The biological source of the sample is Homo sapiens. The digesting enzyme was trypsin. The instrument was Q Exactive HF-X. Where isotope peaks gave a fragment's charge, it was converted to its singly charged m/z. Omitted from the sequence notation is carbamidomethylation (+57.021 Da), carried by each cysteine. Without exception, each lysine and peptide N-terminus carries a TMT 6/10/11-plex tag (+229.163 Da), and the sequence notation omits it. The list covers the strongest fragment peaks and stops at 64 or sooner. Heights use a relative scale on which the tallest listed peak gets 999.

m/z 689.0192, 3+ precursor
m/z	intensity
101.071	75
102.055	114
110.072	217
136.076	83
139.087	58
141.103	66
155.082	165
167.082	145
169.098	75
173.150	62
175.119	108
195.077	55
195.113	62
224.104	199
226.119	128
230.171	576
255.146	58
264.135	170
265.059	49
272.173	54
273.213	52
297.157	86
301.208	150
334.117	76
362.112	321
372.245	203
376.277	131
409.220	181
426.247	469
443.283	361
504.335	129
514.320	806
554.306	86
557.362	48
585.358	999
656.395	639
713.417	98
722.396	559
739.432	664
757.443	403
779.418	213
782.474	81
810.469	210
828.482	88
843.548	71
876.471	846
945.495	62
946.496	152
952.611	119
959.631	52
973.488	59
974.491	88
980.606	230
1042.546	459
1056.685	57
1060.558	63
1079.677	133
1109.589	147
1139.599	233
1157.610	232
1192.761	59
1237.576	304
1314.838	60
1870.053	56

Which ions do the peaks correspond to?
y1	175.119
y2	272.173
y4	426.247
y5	554.306
y7	722.396
y8	779.418
y9	876.471
y12	1237.576
b1	301.208
b2	372.245
b3	443.283
b4	514.320
b5	585.358
b6	656.395
b7	757.443
b8	828.482
y2-NH3	255.146
y4-NH3	409.220
y10-H3PO4	945.495
y11-H3PO4	1042.546
y12-H3PO4	1139.599
b7-H2O	739.432
b8-H2O	810.469
a1	273.213
a5	557.362
internal AP-CO	141.103
internal PG	155.082
internal AP	169.098
internal PP	195.113
internal QP	226.119
internal PS[Phospho]	265.059
internal PAQ	297.157
internal PPS[Phospho]	362.112
Q immonium	101.071
tag ion	230.171

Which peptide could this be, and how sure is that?
AAAAAATAPPS[Phospho]PGPAQPGPR, firm

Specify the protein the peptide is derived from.
Sterile alpha motif domain-containing protein 1 (SAMD1, Q6SPF0), residues 151 to 170.

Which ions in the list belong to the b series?
b1, b2, b3, b4, b5, b6, b7 and b8.